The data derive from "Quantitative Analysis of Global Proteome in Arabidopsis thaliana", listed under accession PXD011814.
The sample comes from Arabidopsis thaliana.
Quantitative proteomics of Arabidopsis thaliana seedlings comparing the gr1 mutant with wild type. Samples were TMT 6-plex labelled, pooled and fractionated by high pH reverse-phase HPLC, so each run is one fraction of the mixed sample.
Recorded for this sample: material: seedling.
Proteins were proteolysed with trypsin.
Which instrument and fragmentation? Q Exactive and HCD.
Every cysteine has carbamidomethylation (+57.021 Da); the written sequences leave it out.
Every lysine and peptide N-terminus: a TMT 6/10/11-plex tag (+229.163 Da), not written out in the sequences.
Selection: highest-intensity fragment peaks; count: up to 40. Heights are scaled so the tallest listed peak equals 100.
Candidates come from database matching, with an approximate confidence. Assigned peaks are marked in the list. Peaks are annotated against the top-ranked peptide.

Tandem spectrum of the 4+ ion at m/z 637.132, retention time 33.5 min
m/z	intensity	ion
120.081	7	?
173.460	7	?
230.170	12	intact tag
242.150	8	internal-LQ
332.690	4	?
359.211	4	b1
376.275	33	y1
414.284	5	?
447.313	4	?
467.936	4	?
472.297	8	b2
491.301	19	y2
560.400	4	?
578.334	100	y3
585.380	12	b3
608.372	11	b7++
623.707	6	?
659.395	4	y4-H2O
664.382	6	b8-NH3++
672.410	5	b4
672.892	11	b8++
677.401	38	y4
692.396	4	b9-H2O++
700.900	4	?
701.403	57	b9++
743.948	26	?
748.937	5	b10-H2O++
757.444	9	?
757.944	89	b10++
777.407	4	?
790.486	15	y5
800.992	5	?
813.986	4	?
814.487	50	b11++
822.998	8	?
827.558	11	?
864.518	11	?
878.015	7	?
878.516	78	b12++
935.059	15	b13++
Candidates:
1) ELLSGEKEGLLQLVSDK 0.99
PTMs: only the fixed ones; Molecular formula: C105[13C]12H200N23[15N]3O35; Matched intensity: 82%; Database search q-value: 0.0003; Neutral mass: 2544.499 Da; Residues the ladder does not order: G5-K7